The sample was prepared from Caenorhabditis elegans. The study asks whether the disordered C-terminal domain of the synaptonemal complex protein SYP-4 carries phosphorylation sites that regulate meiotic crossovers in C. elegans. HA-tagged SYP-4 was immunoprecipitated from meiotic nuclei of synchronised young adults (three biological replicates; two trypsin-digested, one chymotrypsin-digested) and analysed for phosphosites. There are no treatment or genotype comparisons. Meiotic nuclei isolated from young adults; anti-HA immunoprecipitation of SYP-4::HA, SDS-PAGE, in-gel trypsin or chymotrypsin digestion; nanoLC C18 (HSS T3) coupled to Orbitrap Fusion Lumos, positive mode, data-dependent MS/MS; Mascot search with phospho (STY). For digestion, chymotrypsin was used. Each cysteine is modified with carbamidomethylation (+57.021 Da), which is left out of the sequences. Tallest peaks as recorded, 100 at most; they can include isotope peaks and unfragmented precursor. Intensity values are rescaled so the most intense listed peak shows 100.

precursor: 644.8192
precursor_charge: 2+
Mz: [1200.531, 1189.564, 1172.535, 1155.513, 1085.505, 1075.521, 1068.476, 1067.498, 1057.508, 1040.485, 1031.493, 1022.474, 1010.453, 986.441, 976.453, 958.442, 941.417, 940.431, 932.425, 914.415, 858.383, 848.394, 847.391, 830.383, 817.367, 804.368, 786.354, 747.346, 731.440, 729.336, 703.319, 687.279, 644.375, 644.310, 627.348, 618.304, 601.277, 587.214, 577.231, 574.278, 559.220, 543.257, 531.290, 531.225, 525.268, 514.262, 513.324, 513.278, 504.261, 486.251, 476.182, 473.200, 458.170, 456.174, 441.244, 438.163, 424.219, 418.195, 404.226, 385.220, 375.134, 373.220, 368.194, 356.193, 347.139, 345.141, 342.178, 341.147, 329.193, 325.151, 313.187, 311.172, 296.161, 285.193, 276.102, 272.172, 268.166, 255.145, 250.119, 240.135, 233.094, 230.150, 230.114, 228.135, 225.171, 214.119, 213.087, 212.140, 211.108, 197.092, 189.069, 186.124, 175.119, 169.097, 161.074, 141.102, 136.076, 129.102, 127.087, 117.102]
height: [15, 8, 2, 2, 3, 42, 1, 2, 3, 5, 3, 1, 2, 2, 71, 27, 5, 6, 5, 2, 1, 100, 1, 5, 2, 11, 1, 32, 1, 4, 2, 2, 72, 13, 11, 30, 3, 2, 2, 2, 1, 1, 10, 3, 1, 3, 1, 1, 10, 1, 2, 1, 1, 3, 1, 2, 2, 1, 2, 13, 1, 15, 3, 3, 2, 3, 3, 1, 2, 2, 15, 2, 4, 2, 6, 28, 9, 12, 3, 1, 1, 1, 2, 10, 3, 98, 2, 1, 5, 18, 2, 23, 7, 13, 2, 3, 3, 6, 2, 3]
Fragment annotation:
* 175.119 = y1
* 186.124 = a2
* 197.092 = b2-NH3
* 214.119 = b2
* 228.135 = VQ internal
* 230.114 = QT internal
* 233.094 = MT internal
* 255.145 = y2-NH3
* 272.172 = y2
* 285.193 = a3
* 296.161 = b3-NH3
* 313.187 = b3
* 342.178 = NVQ internal
* 345.141 = TEN internal
* 347.139 = NMT internal
* 356.193 = y3-NH3
* 373.220 = y3
* 375.134 = ENM internal
* 424.219 = b4-NH3
* 441.244 = b4
* 473.200 = QTEN internal
* 476.182 = TENM internal
* 486.251 = y4-H2O
* 504.261 = y4
* 525.268 = b5-NH3
* 601.277 = y5-NH3
* 618.304 = y5
* 729.336 = y6-H2O
* 747.346 = y6
* 830.383 = y7-H2O
* 848.394 = y7
* 958.442 = y8-H2O
* 976.453 = y8
* 1057.508 = y9-H2O
* 1075.521 = y9
* 1172.535 = y10-NH3
* 1189.564 = y10
What it could be: {"VNVQTENMTPR": 0.99}
Mods: none; Formula: C52H89N17O19S; Calculated mass: 1287.6241 Da; Mass error: -0.2 ppm; Backbone bonds with an ion: 10 of 10; Taxon: Caenorhabditis elegans